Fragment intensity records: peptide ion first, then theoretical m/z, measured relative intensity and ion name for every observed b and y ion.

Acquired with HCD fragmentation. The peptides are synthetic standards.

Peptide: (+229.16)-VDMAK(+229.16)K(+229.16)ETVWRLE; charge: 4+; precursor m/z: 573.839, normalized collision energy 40
148.060:0.320(y1) 261.145:0.200(y2) 329.239:0.170(b1) 417.246:0.110(y3) 444.266:0.970(b2) 454.291:0.070(b6 3+) 497.305:0.280(b7 3+) 502.304:0.210(b5 2+)
530.988:0.620(b8 3+) 549.671:0.140(y9 3+) 564.011:0.730(b9 3+) 575.306:0.110(b3) 603.325:0.170(y4) 617.031:1.000(y11 3+) 626.037:0.680(b10 3+) 645.374:0.190(y8 2+)
646.343:0.120(b4) 655.373:0.290(y12 3+) 702.393:0.110(y5) 803.441:0.270(y6) 982.556:0.220(y12 2+)

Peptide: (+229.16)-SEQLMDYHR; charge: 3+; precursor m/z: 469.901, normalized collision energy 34
156.593:0.030(y2 2+) 175.119:0.330(y1) 238.124:0.080(y3 2+) 295.638:0.050(y4 2+) 312.178:0.130(y2) 317.202:0.060(b1) 361.158:0.070(y5 2+) 417.700:0.020(y6 2+)
446.245:0.410(b2) 475.241:0.450(y3) 574.303:1.000(b3) 590.268:0.740(y4) 687.387:0.380(b4) 721.309:0.510(y5) 818.428:0.010(b5) 834.393:0.090(y6)
933.455:0.050(b6)

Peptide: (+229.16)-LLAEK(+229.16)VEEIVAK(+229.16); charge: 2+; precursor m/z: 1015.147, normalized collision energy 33
343.254:0.630(b1) 376.276:1.000(y1) 447.313:0.900(y2) 456.338:0.590(b2) 527.375:0.180(b3) 546.381:0.540(y3) 656.418:0.170(b4) 659.465:0.480(y4)
685.918:0.450(b8 2+) 687.442:0.540(y8 2+) 742.460:0.490(b9 2+) 751.963:0.180(y9 2+) 787.482:0.430(y10 2+) 788.508:0.170(y5) 791.995:0.450(b10 2+) 844.024:0.700(y11 2+)
917.551:0.470(y6) 1013.676:0.580(b5) 1016.619:0.240(y7) 1112.744:0.470(b6) 1241.787:0.400(b7) 1370.830:0.710(b8) 1483.914:0.450(b9) 1582.982:0.250(b10)

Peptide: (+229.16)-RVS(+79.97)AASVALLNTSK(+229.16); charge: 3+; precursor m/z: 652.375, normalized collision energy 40
193.639:0.090(b1 2+) 243.174:0.020(b2 2+) 326.673:0.190(b3 2+) 362.191:0.100(b4 2+) 376.276:1.000(y1) 386.271:0.130(b1) 397.710:0.750(b5 2+) 441.226:0.140(b6 2+)
463.308:0.980(y2) 485.340:0.040(b2) 490.760:0.110(b7 2+) 526.279:0.700(b8 2+) 564.355:0.770(y3) 582.821:0.110(b9 2+) 652.393:0.520(y11 2+) 678.398:0.980(y4)
791.482:0.390(y5) 794.412:0.050(b5) 904.567:0.090(y6) 975.604:0.060(y7) 1051.550:0.070(b8) 1161.704:0.030(y9) 1164.634:0.020(b9)

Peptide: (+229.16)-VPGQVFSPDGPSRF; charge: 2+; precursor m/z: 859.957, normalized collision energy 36
322.187:0.010(y2) 329.239:0.840(b1) 426.291:0.010(b2) 483.313:0.020(b3) 506.272:0.020(y4) 563.294:1.000(y5) 611.371:0.060(b4) 695.841:0.020(y13 2+)
710.440:0.050(b5) 775.373:0.050(y7) 857.508:0.030(b6) 862.405:0.050(y8) 944.540:0.030(b7) 1009.474:0.060(y9) 1108.542:0.020(y10) 1156.620:0.070(b9)
1293.622:0.020(y12) 1390.675:0.290(y13)

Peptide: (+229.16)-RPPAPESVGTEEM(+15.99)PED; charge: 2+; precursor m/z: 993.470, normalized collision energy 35
263.087:0.100(y2) 360.140:1.000(y3) 386.271:0.370(b1) 507.176:0.060(y4) 532.309:0.050(b8 2+) 560.819:0.060(b9 2+) 611.343:0.110(b10 2+) 651.414:0.130(b4)
675.864:0.380(b11 2+) 740.386:0.990(b12 2+) 813.903:0.180(b13 2+) 877.509:0.100(b6) 926.951:0.040(b15 2+) 964.541:0.040(b7) 1063.610:0.070(b8) 1120.631:0.030(b9)
1221.679:0.030(b10) 1350.721:0.110(b11) 1479.764:0.260(b12) 1626.799:0.040(b13)

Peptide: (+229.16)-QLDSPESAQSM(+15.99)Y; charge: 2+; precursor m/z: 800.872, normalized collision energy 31
182.081:0.030(y1) 329.117:0.280(y2) 358.229:0.180(b1) 416.149:0.240(y3) 471.313:0.130(b2) 544.207:0.040(y4) 586.340:0.790(b3) 615.244:0.020(y5)
673.372:1.000(b4) 770.425:0.040(b5) 899.467:0.770(b6) 928.372:0.040(y8) 986.499:0.660(b7) 1057.536:0.710(b8) 1185.595:0.630(b9) 1272.627:0.130(b10)

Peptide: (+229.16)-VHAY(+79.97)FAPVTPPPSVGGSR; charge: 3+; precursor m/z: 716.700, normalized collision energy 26
330.177:0.040(y7 2+) 376.194:0.020(y4) 378.704:0.250(y8 2+) 390.686:0.100(b4 2+) 427.230:1.000(y9 2+) 464.220:0.250(b5 2+) 466.298:0.030(b2) 477.754:0.170(y10 2+)
499.739:0.560(b6 2+) 537.335:0.020(b3) 548.265:0.150(b7 2+) 562.294:0.010(y6) 575.814:0.150(y12 2+) 597.799:0.120(b8 2+) 648.323:0.090(b9 2+) 659.347:0.100(y7)
696.849:0.020(b10 2+) 756.400:0.230(y8) 780.364:0.030(b4) 853.453:0.620(y9) 927.433:0.050(b5) 954.500:0.190(y10) 998.470:0.430(b6) 1053.569:0.020(y11)
1150.621:0.070(y12) 1194.591:0.050(b8) 1295.639:0.040(b9)

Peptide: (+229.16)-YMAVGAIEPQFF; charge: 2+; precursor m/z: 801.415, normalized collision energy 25
166.086:0.050(y1) 313.155:0.140(y2) 538.266:0.490(y4) 595.311:0.040(b3) 667.309:0.040(y5) 694.380:0.090(b4) 751.401:0.040(b5) 822.438:0.200(b6)
935.522:0.270(b7) 1064.565:1.000(b8) 1289.676:0.110(b10)

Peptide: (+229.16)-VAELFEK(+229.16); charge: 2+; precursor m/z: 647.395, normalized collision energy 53
329.239:1.000(b1) 376.276:0.350(y1) 400.276:0.750(b2) 505.318:0.140(y2) 529.318:0.930(b3) 642.402:0.120(b4) 652.387:0.090(y3) 765.471:0.020(y4)
789.471:0.030(b5) 965.551:0.010(y6)